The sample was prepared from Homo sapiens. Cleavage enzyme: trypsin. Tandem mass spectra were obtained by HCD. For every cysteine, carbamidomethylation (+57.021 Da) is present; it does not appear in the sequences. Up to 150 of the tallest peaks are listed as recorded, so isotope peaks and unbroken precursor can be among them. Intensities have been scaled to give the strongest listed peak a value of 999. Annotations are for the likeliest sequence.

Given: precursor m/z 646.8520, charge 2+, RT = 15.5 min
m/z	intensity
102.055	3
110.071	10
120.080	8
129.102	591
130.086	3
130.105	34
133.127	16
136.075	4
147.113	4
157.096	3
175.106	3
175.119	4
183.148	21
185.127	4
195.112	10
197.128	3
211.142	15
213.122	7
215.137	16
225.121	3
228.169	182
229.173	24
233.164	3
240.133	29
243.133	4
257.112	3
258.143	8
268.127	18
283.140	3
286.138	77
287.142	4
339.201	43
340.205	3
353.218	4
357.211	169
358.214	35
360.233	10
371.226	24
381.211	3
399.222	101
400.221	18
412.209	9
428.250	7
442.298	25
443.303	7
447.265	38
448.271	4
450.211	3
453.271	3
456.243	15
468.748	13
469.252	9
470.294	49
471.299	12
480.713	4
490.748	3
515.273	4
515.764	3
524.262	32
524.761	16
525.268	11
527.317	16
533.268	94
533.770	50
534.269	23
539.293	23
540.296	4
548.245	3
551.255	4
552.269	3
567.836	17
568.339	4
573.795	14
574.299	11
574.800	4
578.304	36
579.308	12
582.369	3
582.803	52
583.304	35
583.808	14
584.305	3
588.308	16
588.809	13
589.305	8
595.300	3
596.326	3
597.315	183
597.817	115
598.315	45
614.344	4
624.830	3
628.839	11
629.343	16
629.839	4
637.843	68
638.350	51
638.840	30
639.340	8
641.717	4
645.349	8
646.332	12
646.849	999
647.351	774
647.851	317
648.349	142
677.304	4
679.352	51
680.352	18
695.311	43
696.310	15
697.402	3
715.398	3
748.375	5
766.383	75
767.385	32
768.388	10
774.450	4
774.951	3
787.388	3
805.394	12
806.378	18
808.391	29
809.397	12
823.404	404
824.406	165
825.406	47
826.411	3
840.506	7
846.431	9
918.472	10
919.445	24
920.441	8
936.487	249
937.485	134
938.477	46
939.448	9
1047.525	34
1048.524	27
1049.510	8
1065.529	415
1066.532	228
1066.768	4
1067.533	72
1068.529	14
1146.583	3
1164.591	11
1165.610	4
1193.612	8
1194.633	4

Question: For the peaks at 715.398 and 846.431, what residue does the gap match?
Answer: Here the gap is 131.033, a match for methionine (M) with its residue mass of 131.040.

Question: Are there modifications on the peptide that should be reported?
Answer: Negative.

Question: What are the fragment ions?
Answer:
646.849 → parent^2
647.351 → parent^2+i
129.102 → y1-18
1065.529 → y10
823.404 → y8
647.851 → parent^2+2i
936.487 → y9
1066.532 → y10+i
597.315 → y11^2
228.169 → b2
357.211 → b3
824.406 → y8+i
648.349 → parent^2+3i
937.485 → y9+i
597.817 → y11^2+i
533.268 → y10^2
766.383 → y7
1067.533 → y10+2i
637.843 → parent-18^2
638.350 → parent-18^2+i
679.352 → y6
533.770 → y10^2+i
470.294 → b4
825.406 → y8+2i
598.315 → y11^2+2i
339.201 → b3-18
447.265 → y4
578.304 → y5
358.214 → b3+i
130.105 → y1-18+i
1047.525 → y10-18
524.262 → y10-18^2
767.385 → y7+i
240.133 → int KE-18
1048.524 → y10-18+i
442.298 → a4
371.226 → int KEI
229.173 → b2+i
534.269 → y10^2+2i
806.378 → y8-17
680.352 → y6+i
215.137 → int EI-28
527.317 → b5
588.308 → y11-18^2
524.761 → y10-18^2+i
211.142 → b2-17
573.795 → b11^2
1068.529 → y10+3i
468.748 → y9^2
588.809 → y11-18^2+i
805.394 → y8-18
471.299 → b4+i
579.308 → y5+i
574.299 → b11^2+i
360.233 → y3
768.388 → y7+2i
918.472 → y9-18
469.252 → y9^2+i
412.209 → y8^2
846.431 → b8
589.305 → y11-18^2+2i
258.143 → int KE
428.250 → int KEIG
443.303 → a4+i
748.375 → y7-18
574.800 → b11^2+2i
243.133 → int EI
448.271 → y4+i
614.344 → b6
353.218 → int KEI-18
147.113 → y1
130.086 → y1-17
826.411 → y8+3i
715.398 → b7
1146.583 → b11
102.055 → imm(E)
225.121 → int EI-18
340.205 → b3-18+i
453.271 → b4-17

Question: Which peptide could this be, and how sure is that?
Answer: VKEIGSTMSGRK (very high, 99%)

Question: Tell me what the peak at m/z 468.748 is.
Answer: That's y9^2 at m/z 468.748, in other words the last 9 residues (IGSTMSGRK), charge 2+.